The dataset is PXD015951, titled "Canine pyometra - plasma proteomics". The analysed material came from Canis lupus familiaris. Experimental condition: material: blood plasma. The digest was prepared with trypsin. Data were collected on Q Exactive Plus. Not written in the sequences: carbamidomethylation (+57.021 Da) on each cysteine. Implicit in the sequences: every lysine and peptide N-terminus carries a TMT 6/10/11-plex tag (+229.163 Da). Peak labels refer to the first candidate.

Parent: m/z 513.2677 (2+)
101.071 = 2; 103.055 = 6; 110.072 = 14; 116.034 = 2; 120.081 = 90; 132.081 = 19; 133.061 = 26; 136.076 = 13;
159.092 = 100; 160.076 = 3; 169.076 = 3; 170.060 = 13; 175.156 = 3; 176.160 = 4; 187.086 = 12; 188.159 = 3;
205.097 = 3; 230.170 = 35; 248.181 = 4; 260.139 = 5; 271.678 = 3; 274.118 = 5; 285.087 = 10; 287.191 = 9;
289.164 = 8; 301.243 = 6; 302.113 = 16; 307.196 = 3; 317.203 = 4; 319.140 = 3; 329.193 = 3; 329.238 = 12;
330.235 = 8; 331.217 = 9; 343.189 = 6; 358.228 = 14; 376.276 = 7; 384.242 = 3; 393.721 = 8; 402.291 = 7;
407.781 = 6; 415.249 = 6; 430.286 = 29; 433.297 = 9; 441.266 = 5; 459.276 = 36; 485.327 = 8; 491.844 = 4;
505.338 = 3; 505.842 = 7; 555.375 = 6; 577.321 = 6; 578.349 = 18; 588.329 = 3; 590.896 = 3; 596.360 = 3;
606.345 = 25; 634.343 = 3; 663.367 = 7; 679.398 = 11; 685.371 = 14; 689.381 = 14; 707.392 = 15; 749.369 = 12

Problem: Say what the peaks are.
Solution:
116.034 → y1-NH3
120.081 → imm(F)
133.061 → y1
159.092 → imm(W)
230.170 → intact tag
287.191 → b1
302.113 → y2-NH3
319.140 → y2
330.235 → a2
358.228 → b2
441.266 → b3-H2O
459.276 → b3
578.349 → a4
588.329 → b4-H2O
606.345 → b4
679.398 → a5
689.381 → b5-H2O
707.392 → b5

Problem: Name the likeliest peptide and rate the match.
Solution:
1. GATFTWN (secure)

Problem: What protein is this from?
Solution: Ig-like domain-containing protein (A0A8C0Q611), residues 257 to 263; number of other genes with the same peptide: 9.

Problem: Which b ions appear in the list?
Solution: b1, b2, b3, b4 and b5.